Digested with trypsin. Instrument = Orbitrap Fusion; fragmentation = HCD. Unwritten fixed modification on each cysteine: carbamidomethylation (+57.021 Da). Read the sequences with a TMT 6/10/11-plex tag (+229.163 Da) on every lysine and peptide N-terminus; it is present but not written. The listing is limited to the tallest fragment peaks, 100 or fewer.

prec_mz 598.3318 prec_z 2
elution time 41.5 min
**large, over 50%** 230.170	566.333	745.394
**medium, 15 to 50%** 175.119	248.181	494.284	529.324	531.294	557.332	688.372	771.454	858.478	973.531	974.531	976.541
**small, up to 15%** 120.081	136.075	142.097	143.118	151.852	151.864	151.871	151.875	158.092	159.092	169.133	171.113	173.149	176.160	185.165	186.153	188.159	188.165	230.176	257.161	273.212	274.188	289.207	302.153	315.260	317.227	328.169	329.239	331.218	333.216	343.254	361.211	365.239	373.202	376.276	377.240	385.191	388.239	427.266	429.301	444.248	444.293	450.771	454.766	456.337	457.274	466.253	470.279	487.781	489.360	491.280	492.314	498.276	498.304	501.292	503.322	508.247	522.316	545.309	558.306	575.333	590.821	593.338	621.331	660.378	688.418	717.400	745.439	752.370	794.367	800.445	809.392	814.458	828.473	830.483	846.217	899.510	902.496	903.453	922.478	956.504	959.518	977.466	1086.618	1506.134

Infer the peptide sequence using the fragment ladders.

Precursor m/z 598.3318 at 2+ works out to 1194.649 Da neutral mass.

y ions, from the C-terminus, starting at water plus a proton (19.018):
y1 175.119: +156.101 = R
y2 274.188: +99.069 = V
y4 444.293: +170.105 = a gap that could be A + V, or G + L/I
y5 575.333: +131.040 = M
y6 688.418: +113.085 = L/I
From the last y ion to the intact peptide (MH+): 507.24 = a gap that could be D + Y, or M + M(+15.99), after taking off the terminal +229.16

The b series goes from the N-terminus, and its starting value is a proton (1.007):
b1 361.211: +360.204 = M with the terminal +229.16
b2 508.247: +147.036 = M(+15.99)
b3 621.331: +113.084 = L/I
b4 752.370: +131.039 = M
b5 809.392: +57.022 = G
b6 922.478: +113.086 = L/I
From the last b ion to the whole peptide (MH+, less water): 255.17 = a gap that could be R + V

Result: MM(ox)LMGLVR, 1194.649 Da (calculated). Note that the steps do not separate L from I.

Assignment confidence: almost certain, 98%
Assigned peaks: prec-64^2+ (566.33), whole tag (230.17), b5-64 (745.39), y1 (175.12), b3-64 (557.33), b6-64 (858.48), y7-64 (771.45), b4-64 (688.37), b1 (361.21), b2-64 (444.25), y2-17 (257.16), y1-17 (158.09), y6 (688.42), a1 (333.22), y5 (575.33), b2 (508.25), b5 (809.39), y4 (444.29), b3 (621.33), y4-17 (427.27), y2 (274.19), b6 (922.48), y5-17 (558.31), b4 (752.37), a3 (593.34)